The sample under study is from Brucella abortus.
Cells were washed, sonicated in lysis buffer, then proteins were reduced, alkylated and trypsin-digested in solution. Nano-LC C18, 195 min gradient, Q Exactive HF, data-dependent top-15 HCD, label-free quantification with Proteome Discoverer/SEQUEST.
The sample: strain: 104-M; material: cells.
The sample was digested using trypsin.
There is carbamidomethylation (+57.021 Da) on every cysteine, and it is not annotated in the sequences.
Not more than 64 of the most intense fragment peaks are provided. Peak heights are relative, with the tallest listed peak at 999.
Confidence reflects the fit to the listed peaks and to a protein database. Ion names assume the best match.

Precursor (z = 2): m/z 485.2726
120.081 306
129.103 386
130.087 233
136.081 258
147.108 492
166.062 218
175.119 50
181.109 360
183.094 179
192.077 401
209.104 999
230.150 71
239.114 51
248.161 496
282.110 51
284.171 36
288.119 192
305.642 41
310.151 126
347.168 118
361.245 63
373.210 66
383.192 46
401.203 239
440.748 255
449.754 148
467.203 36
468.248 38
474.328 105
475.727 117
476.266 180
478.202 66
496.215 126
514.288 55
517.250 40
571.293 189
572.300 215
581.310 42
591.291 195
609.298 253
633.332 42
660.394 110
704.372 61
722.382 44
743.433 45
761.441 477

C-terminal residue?
Lysine [K].

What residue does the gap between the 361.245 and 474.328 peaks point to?
It works out to 113.083, which fits leucine or isoleucine (L/I) (residue mass 113.084).

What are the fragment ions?
y2 (248.161) | y3 (361.245) | y4 (474.328) | y6 (660.394) | y7 (761.441) | y8²⁺ (449.754) | b2 (209.104) | b3 (310.151) | b5 (496.215) | b6 (609.298) | b7 (722.382) | y1-H2O (129.103) | y1-NH3 (130.087) | y2-H2O (230.150) | y7-H2O (743.433) | y8-H2O²⁺ (440.748) | b5-H2O (478.202) | b6-H2O (591.291) | b7-H2O (704.372) | a2 (181.109) | p-H2O²⁺ (476.266) | int HT (239.114) | int TAD (288.119) | int TADL (401.203)

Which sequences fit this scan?
AHTADLITK (confident)

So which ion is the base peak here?
m/z 209.104 corresponds to b2, i.e. the first 2 residues (AH), charge 1+.

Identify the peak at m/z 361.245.
For m/z 361.245, the assignment is y3: the last 3 residues (ITK), charge 1+.